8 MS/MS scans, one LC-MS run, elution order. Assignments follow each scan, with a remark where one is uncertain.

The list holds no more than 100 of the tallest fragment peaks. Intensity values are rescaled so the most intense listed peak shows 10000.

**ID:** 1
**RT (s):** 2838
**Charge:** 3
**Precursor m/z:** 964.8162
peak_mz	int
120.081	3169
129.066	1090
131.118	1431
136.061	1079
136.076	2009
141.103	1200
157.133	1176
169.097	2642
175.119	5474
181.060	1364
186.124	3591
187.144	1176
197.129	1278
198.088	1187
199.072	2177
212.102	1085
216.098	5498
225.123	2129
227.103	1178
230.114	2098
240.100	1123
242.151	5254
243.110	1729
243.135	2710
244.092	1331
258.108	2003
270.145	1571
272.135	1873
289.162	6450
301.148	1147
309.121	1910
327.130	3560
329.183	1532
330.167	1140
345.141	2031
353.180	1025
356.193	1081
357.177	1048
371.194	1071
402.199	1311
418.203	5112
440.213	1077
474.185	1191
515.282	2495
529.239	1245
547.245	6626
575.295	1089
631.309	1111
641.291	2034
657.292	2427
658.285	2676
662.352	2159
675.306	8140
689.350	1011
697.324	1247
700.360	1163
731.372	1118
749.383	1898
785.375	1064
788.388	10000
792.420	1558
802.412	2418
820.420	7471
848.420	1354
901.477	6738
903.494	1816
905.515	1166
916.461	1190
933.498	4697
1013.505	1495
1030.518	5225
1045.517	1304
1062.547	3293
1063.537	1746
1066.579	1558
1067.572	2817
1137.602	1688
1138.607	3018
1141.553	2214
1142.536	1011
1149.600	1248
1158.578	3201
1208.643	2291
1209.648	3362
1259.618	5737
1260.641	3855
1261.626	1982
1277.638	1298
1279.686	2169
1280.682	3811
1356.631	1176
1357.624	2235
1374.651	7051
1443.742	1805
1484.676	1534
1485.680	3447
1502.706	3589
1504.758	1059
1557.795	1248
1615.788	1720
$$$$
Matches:
* LTK(cam)DFSALESQLQDTQELLQEENR (40%)
* (cam)-LTKDFSALESQLQDTQELLQEENR (30%)
* LTKD(cam)FSALESQLQDTQELLQEENR (5%)
* another sequence or form (25%)
Ions assigned for the leading candidate: 175.12 y1; 289.16 y2; 418.20 y3; 547.25 y4; 675.31 y5; 788.39 y6; 901.48 y7; 1030.52 y8; 1158.58 y9; 1259.62 y10; 1374.65 y11; 1502.71 y12; 1615.79 y13; 515.28 b4; 662.35 b5; 749.38 b6; 820.42 b7; 933.50 b8; 1062.55 b9; 575.30 b10++; 1277.64 b11; 272.14 y2-NH3; 529.24 y4-H2O; 657.29 y5-H2O; 658.29 y5-NH3; 1141.55 y9-NH3; 1356.63 y11-H2O; 1357.62 y11-NH3; 1485.68 y12-NH3; 197.13 b2-H2O; 731.37 b6-H2O; 802.41 b7-H2O; 402.20 b7-NH3++; 1045.52 b9-NH3; 187.14 a2; 792.42 a7; 905.52 a8; 198.09 int. SQ-H2O; 212.10 int. TQ-H2O; 216.10 int. SQ; 225.12 int. LE-H2O; 230.11 int. TQ; 240.10 int. QE-H2O; 242.15 int. QL; 243.14 int. LE; 244.09 int. QD; 258.11 int. QE; 327.13 int. ESQ-H2O; 329.18 int. SQL; 330.17 int. LES; 345.14 int. ESQ; 353.18 int. QEL-H2O; 357.18 int. LQD; 371.19 int. QEL; 474.19 int. DTQE; 120.08 imm F

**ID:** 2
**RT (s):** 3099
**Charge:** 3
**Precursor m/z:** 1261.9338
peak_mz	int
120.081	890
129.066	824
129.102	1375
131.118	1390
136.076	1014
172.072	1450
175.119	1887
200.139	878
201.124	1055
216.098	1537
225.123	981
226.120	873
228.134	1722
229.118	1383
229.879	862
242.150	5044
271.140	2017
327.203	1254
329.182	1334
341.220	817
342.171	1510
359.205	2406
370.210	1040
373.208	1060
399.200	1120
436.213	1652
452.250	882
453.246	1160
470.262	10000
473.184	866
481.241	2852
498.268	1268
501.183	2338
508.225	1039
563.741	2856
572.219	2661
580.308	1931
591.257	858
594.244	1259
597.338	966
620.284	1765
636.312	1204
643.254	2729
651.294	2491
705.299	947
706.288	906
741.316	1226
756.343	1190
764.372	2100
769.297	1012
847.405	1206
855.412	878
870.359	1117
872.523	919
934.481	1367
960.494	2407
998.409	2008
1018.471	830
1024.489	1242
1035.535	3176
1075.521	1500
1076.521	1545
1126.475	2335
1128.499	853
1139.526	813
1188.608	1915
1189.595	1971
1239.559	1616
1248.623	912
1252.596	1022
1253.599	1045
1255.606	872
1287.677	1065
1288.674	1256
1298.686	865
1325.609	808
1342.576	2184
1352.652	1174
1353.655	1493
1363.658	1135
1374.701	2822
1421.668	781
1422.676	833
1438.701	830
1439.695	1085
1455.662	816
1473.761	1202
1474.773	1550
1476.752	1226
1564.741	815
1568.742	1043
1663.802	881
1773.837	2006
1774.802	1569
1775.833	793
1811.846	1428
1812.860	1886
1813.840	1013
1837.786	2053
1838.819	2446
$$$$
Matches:
* MTSHHFEGAQILSQLQC(cam)SGMVSVLDLM(ox)QGGYPSR as its M+3 isotope (95%)
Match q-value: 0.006
Protein match: Unconventional myosin-VI (MYO6, Q9UM54)
Ions assigned: 175.12 y1; 359.21 y3; 636.31 y6; 764.37 y7; 1024.49 y9; 1139.53 y10; 1252.60 y11; 1438.70 y13; 1812.86 y17; 594.24 b5; 741.32 b6; 870.36 b7; 998.41 b9; 1126.48 b10; 563.74 b10++; 1239.56 b11; 620.28 b11++; 1352.65 b12; 847.41 y8-CH4SO; 960.49 y9-CH4SO; 1075.52 y10-CH4SO; 1188.61 y11-CH4SO; 1287.68 y12-CH4SO; 1374.70 y13-CH4SO; 1421.67 b13-H2O; 1663.80 b15-NH3; 329.18 int. LSQ; 370.21 int. QLQ; 120.08 imm F; 136.08 imm Y; 1076.52 y10-CH4SO 13C; 1253.60 y11 13C; 1288.67 y12-CH4SO 13C; 1353.66 b12 13C; 1422.68 b13-H2O 13C; 1439.70 y13 13C

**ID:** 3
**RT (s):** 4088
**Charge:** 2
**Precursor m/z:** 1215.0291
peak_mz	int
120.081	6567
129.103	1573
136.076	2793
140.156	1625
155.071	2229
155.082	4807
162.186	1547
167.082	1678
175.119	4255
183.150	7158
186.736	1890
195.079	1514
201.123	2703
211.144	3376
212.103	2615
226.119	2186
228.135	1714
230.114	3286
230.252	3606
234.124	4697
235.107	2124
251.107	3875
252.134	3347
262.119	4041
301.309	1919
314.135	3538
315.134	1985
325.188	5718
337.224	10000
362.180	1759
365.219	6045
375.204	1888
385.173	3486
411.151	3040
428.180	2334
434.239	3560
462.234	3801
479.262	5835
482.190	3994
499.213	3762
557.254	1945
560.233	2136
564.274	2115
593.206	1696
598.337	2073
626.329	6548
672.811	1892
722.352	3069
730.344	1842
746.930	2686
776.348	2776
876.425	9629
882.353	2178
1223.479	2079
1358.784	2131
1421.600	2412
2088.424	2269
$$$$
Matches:
* NPTDAYLDAM(ox)MNEAPGPINFTM (55%)
* NPTDAYLDAMM(ox)NEAPGPINFTM (30%)
Protein match: Myosin regulatory light chain 12B (MYL12B, O14950)
Ions assigned for the leading candidate: 251.11 y2; 722.35 y6; 876.43 y8; 212.10 b2; 428.18 b4; 499.21 b5; 411.15 b4-NH3; 482.19 b5-NH3; 226.12 int. APG; 252.13 int. PGP; 314.14 int. PTD; 325.19 int. PIN; 365.22 int. PGPI; 375.20 int. INF; 385.17 int. PTDA; 479.26 int. PGPIN; 626.33 int. PGPINF; 120.08 imm F; 136.08 imm Y

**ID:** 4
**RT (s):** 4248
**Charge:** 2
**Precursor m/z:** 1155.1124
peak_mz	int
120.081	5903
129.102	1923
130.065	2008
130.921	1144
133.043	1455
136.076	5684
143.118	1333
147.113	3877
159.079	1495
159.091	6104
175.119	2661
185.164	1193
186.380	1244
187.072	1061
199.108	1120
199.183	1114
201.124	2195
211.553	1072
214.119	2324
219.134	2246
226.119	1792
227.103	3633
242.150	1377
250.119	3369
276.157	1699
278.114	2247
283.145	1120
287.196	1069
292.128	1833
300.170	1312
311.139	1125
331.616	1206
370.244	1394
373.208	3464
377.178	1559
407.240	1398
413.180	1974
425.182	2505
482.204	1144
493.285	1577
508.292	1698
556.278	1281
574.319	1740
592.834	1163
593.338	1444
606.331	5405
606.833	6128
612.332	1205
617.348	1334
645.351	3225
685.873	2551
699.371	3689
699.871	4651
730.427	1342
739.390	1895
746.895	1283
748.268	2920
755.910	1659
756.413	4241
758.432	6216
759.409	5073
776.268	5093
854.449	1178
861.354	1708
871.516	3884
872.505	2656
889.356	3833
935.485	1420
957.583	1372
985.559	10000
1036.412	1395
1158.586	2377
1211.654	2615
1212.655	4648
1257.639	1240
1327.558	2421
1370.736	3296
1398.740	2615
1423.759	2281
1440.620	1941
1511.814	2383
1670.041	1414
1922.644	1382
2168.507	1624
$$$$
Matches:
* AVVHTHLLNPEWLVNYFGSL (99%)
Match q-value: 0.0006
Protein match: Clathrin heavy chain 1 (CLTC, Q00610)
Ions assigned: 219.13 y2; 276.16 y3; 407.24 b4; 508.29 b5; 645.35 b6; 758.43 b7; 871.52 b8; 985.56 b9; 1211.65 b11; 606.33 b11++; 699.37 b12++; 755.91 b13++; 201.12 y2-H2O; 935.49 b16-NH3++; 143.12 a2; 292.13 int. FGS; 413.18 int. PEW; 425.18 int. NYF; 482.20 int. NYFG; 120.08 imm F; 136.08 imm Y; 159.09 imm W; 606.83 b11++ 13C; 699.87 b12++ 13C

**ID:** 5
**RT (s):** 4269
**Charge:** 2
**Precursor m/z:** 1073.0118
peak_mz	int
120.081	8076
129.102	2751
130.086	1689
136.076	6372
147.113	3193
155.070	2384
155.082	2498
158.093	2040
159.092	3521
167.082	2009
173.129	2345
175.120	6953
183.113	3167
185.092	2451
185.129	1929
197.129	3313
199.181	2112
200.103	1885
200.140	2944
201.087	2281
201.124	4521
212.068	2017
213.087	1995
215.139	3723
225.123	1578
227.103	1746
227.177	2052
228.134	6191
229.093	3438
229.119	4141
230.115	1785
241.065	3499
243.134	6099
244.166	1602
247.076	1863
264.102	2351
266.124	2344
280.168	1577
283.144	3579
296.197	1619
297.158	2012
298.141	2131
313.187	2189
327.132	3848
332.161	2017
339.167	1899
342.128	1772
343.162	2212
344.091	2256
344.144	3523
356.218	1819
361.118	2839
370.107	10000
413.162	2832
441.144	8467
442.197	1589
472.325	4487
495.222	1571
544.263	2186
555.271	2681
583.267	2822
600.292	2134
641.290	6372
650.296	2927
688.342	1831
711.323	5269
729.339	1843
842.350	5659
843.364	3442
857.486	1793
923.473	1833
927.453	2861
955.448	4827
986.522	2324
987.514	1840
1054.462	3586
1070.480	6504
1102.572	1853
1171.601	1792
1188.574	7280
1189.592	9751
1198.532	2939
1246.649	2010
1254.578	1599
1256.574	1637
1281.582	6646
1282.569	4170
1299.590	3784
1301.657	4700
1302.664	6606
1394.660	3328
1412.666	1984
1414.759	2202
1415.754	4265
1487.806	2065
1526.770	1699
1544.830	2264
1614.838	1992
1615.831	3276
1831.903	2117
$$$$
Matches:
* NLSMHQMLDQTLLELNNM (99%)
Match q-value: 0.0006
Ions assigned: 264.10 y2; 228.13 b2; 583.27 b5; 711.32 b6; 955.45 b8; 1070.48 b9; 1198.53 b10; 1299.59 b11; 650.30 b11++; 1412.67 b12; 247.08 y2-NH3; 361.12 y3-NH3; 297.16 b3-H2O; 298.14 b3-NH3; 1281.58 b11-H2O; 1282.57 b11-NH3; 641.29 b11-H2O++; 1394.66 b12-H2O; 200.14 a2; 555.27 a5; 927.45 a8; 356.22 int. LLE

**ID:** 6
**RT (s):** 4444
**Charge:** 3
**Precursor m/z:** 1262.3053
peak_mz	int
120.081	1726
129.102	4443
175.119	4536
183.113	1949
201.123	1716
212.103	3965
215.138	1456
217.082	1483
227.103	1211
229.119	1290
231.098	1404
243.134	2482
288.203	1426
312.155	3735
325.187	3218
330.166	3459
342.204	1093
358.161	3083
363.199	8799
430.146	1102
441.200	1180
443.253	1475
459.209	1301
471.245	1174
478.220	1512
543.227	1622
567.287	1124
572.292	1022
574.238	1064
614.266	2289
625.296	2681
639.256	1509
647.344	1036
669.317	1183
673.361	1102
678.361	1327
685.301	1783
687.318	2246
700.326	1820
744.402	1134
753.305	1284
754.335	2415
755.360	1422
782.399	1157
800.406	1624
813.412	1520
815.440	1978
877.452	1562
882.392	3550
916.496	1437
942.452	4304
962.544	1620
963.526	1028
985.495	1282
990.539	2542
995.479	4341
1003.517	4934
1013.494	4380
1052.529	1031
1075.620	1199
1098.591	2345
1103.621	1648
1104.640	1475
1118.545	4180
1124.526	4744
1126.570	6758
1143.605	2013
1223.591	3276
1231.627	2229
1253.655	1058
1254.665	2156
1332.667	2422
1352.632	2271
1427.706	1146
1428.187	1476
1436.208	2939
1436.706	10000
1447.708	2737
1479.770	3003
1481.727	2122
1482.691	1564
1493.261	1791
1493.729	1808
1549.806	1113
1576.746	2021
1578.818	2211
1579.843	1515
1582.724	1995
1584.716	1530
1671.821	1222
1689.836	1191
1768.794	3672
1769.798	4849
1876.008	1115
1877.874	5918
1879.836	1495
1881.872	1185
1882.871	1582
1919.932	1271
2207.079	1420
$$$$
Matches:
* LSELEDLLPSRPEVPN(deam)IIGETEEVELQEFDSTR (60%)
* LSELEDLLPSRPEVPNIIGETEEVELQEFDSTR as its M+1 isotope (20%)
* another sequence or form (20%)
Protein match: DnaJ homolog subfamily A member 2 (DNAJA2, O60884)
Ions assigned for the leading candidate: 175.12 y1; 363.20 y3; 478.22 y4; 625.30 y5; 754.34 y6; 882.39 y7; 995.48 y8; 1124.53 y9; 1223.59 y10; 1352.63 y11; 1582.72 y13; 1768.79 y15; 1881.87 y16; 1436.71 y25++; 1493.26 y26++; 1671.82 y29++; 201.12 b2; 330.17 b3; 443.25 b4; 572.29 b5; 687.32 b6; 800.41 b7; 1253.66 b11; 1479.77 b13; 1578.82 b14; 1427.71 y25-H2O++; 1428.19 y25-NH3++; 183.11 b2-H2O; 312.16 b3-H2O; 669.32 b6-H2O; 782.40 b7-H2O; 1143.61 b21-H2O++; 215.14 int. EL-CO; 217.08 int. SE; 227.10 int. PE; 229.12 int. DL; 231.10 int. ET; 243.13 int. EL; 342.20 int. DLL; 358.16 int. LED; 441.20 int. EVPN(deam); 459.21 int. SELE; 471.25 int. LEDL; 567.29 int. PSRPE; 120.08 imm F; 1769.80 y15 13C; 1882.87 y16 13C

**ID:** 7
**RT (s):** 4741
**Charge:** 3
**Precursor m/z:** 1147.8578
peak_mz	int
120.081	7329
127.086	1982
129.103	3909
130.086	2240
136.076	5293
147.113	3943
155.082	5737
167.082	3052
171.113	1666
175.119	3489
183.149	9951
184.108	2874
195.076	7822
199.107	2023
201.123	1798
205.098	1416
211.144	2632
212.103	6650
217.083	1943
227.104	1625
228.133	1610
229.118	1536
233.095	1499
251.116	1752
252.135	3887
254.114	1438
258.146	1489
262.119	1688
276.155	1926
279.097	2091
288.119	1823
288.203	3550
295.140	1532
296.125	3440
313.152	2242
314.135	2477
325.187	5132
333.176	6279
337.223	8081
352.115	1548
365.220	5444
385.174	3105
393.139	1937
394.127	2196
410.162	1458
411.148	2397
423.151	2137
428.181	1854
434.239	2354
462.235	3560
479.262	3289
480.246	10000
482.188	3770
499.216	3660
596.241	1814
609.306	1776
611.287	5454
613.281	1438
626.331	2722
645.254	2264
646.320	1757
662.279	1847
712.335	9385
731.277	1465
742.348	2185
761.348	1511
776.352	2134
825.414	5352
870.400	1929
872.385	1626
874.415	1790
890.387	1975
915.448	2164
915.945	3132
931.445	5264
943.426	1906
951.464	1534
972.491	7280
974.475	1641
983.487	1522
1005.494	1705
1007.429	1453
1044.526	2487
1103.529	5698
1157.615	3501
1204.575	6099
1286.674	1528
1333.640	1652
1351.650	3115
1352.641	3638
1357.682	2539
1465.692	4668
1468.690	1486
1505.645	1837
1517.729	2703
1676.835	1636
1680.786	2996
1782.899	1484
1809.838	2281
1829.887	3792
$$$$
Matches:
* NPTDEYLDAM(ox)MNEAPGPINFTMFLTMFGEK as its M+1 isotope (45%)
* NPTDEYLDAMM(ox)NEAPGPINFTMFLTMFGEK as its M+1 isotope (40%)
* another sequence or form (15%)
Protein match: Myosin regulatory light chain 12A (MYL12A, P19105)
Ions assigned for the leading candidate: 147.11 y1; 276.16 y2; 333.18 y3; 480.25 y4; 611.29 y5; 712.34 y6; 825.41 y7; 972.49 y8; 1103.53 y9; 1204.58 y10; 1351.65 y11; 1465.69 y12; 1829.89 y16; 915.45 y16++; 212.10 b2; 313.15 b3; 428.18 b4; 129.10 y1-H2O; 130.09 y1-NH3; 258.15 y2-H2O; 462.24 y4-H2O; 1333.64 y11-H2O; 195.08 b2-NH3; 295.14 b3-H2O; 296.13 b3-NH3; 410.16 b4-H2O; 411.15 b4-NH3; 184.11 a2; 127.09 int. PG-CO; 155.08 int. PG; 171.11 int. PT-CO; 183.15 int. PI-CO; 199.11 int. PT; 201.12 int. LD-CO; 205.10 int. FG; 211.14 int. PI; 217.08 int. TD; 228.13 int. IN; 229.12 int. LD; 233.10 int. TM; 252.14 int. PGP; 262.12 int. NF; 314.14 int. PTD; 325.19 int. PIN; 365.22 int. PGPI; 479.26 int. PGPIN; 626.33 int. PGPINF; 120.08 imm F; 136.08 imm Y; 915.95 y16++ 13C; 1352.64 y11 13C

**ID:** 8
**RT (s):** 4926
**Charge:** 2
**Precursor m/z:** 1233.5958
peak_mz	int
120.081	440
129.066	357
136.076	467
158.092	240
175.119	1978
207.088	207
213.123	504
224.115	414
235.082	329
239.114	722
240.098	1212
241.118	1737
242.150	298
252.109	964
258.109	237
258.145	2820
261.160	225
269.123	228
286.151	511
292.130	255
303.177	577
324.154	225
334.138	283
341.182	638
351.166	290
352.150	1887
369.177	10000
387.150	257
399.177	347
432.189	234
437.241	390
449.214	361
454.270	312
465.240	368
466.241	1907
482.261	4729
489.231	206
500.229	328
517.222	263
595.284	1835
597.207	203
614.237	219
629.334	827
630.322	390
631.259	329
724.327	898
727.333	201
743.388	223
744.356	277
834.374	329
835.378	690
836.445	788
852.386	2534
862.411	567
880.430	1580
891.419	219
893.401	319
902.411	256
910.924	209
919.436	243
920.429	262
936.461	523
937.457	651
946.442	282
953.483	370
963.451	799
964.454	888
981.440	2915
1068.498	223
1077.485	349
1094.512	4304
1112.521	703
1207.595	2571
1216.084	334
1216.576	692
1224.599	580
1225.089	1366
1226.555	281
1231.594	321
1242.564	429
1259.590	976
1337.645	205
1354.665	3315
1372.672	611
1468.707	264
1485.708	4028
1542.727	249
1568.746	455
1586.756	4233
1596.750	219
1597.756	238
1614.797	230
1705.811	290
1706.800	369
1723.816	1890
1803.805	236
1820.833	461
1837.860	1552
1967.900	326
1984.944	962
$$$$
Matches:
* LQQ(-nh3)LFNH(ox)TMFILEQEEYQR (75%)
* another sequence or form (25%)
Ions assigned: 175.12 y1; 303.18 y2; 466.24 y3; 595.28 y4; 724.33 y5; 852.39 y6; 1094.51 y8; 1207.60 y9; 1354.67 y10; 1485.71 y11; 1586.76 y12; 242.15 b2; 880.43 b7; 1112.52 b9; 1259.59 b10; 1372.67 b11; 743.39 b12++; 1614.80 b13; 936.46 b15++; 158.09 y1-NH3; 286.15 y2-NH3; 449.21 y3-NH3; 834.37 y6-H2O; 1077.49 y8-NH3; 1337.65 y10-NH3; 1568.75 y12-H2O; 964.45 b8-NH3; 1242.56 b10-NH3; 1231.59 a10; 1224.60 precursor-H2O++; 1225.09 precursor-NH3++; 240.10 int. QQ(-nh3); 258.11 int. EQ; 261.16 int. LF; 292.13 int. YQ; 387.15 int. EQE; 120.08 imm F; 136.08 imm Y

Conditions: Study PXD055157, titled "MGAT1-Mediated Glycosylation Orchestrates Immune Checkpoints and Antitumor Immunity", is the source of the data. Sample species: Homo sapiens. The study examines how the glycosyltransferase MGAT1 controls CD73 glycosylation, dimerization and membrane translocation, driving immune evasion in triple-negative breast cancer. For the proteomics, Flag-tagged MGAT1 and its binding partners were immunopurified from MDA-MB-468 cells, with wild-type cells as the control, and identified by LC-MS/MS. Sample conditions: strain: MDA-MB-468; material: cell lysate; extract: anti-Flag immunopurification, on-bead digest. Peptides were produced with trypsin as the protease. Acquisition: HCD on Q Exactive Plus.